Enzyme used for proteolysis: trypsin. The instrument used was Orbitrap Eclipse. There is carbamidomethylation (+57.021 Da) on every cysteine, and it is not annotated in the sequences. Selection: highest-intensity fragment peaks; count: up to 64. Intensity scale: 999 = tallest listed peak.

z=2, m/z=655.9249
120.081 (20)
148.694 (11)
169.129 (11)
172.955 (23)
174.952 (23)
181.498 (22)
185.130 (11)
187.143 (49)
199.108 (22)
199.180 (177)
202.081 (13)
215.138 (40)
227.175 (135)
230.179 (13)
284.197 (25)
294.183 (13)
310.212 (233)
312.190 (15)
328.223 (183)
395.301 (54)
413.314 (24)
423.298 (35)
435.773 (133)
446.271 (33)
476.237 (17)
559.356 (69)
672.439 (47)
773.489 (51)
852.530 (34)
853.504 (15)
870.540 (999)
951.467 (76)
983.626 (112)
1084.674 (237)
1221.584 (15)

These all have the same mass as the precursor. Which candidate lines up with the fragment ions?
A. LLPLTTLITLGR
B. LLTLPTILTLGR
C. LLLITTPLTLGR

B

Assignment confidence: 0.99
Assigned peaks: 187.143 -> internal LT-CO; 199.108 -> internal PT; 199.180 -> a2; 215.138 -> internal LT; 227.175 -> b2; 294.183 -> internal TLP-H2O; 310.212 -> b3-H2O; 312.190 -> internal TLP; 328.223 -> b3; 423.298 -> b4-H2O; 435.773 -> y8^2+; 446.271 -> y4; 559.356 -> y5; 672.439 -> y6; 773.489 -> y7; 852.530 -> y8-H2O; 870.540 -> y8; 983.626 -> y9; 1084.674 -> y10